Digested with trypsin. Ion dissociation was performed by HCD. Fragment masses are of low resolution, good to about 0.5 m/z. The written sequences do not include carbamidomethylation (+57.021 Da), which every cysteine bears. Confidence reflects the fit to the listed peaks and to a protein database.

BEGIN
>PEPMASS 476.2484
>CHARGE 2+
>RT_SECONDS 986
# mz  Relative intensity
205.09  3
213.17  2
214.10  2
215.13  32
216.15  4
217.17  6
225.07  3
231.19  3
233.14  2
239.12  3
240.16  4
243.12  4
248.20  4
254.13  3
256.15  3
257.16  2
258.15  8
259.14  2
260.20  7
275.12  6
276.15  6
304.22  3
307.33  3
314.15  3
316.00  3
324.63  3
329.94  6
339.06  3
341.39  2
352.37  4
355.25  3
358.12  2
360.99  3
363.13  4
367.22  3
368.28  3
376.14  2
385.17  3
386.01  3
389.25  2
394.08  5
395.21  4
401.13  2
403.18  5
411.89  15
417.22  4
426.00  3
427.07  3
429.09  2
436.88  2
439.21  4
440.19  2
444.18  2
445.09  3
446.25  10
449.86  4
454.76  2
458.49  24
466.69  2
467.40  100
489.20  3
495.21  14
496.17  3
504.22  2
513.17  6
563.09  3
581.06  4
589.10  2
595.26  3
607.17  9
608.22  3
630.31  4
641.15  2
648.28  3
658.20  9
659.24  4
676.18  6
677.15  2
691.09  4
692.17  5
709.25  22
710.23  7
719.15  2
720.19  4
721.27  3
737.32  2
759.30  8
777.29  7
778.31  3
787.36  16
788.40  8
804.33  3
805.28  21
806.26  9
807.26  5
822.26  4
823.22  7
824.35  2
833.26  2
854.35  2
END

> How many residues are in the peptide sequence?
It contains 7 residues.

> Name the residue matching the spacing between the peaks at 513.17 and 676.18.
Gap of 163.01 observed, consistent with residue mass 163.06 for tyrosine (Y).

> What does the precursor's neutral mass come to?
First m/z − 1.00728, then × 2: 950.482 Da.

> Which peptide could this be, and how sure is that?
ELNRYEK 0.99

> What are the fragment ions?
a2 215.13; b2-H2O 225.07; b2 243.12; y2-H2O 258.15; y2 276.15; b3-H2O 339.06; y6++ 411.89; y3 439.21; precursor-H2O++ 467.40; b4-H2O 495.21; b4 513.17; y4 595.26; b5-H2O 658.20; b5 676.18; b5 M+1 677.15; y5 709.25; y5 M+1 710.23; b6-H2O 787.36; b6-H2O M+1 788.40; y6-H2O 804.33; b6 805.28; b6 M+1 806.26

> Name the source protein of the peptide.
Lon protease 1 (lon1, P37945), residues 272 to 278.

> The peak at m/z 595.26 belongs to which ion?
m/z 595.26: y4, the last 4 residues (RYEK), charge 1+.